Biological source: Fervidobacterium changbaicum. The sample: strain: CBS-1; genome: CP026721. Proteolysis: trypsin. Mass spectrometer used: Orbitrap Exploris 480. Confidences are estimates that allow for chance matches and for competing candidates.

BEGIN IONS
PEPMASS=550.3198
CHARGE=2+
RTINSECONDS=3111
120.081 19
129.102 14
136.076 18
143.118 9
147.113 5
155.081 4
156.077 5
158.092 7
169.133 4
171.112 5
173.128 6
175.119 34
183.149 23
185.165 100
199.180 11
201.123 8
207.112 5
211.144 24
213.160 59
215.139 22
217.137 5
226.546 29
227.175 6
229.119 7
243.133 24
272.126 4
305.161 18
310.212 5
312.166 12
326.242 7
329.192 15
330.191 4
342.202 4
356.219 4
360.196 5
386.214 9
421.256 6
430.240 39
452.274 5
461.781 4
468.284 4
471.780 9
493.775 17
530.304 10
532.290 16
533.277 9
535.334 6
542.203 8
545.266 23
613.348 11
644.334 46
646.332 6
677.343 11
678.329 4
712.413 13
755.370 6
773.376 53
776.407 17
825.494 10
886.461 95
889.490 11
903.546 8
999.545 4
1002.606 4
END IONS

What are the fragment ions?
- 175.119: y1
- 360.196: y3
- 530.304: y5
- 677.343: y6
- 776.407: y7
- 889.490: y8
- 493.775: y9^2+
- 211.144: b2
- 158.092: y1-17
- 712.413: y7-64
- 825.494: y8-64
- 183.149: a2

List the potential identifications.
1. LPIVM[Oxidation]AVANR, secure